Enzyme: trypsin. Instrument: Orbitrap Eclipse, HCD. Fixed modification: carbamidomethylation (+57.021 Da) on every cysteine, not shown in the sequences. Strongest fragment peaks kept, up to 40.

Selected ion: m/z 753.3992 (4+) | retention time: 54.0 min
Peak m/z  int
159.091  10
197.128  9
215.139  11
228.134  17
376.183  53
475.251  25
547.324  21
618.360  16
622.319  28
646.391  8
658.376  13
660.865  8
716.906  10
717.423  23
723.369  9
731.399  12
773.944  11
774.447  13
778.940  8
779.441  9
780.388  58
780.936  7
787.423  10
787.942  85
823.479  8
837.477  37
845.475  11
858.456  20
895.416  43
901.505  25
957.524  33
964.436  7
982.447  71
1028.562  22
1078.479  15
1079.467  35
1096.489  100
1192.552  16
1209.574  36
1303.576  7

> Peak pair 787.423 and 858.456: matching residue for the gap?
That is a gap of 71.033, so it matches alanine (A) (residue mass 71.037).

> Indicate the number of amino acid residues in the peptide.
Peptide length = 29 residues.

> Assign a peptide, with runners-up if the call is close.
1. IEKSTVEAVAKYIAAVQINSDGTFVGGDK (almost certain)

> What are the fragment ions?
376.183 → y4
475.251 → y5
622.319 → y6
723.369 → y7
780.388 → y8
895.416 → y9
982.447 → y10
1096.489 → y11
1209.574 → y12
658.376 → b6
787.423 → b7
858.456 → b8
957.524 → b9
1028.562 → b10
716.906 → b13 2+
787.942 → b15 2+
837.477 → b16 2+
901.505 → b17 2+
964.436 → y10-H2O
1078.479 → y11-H2O
1079.467 → y11-NH3
1192.552 → y12-NH3
778.940 → b15-H2O 2+
215.139 → a2
228.134 → int VQ
779.441 → b15-H2O 2+ iso1

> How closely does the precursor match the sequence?
Against the calculated m/z of 753.3987, the error is +0.6 ppm.

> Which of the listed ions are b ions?
b6, b7, b8, b9, b10, b13, b15, b16 and b17.

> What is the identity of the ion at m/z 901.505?
The signal at m/z 901.505 is annotated b17 2+: the first 17 residues (IEKSTVEAVAKYIAAVQ), charge 2+.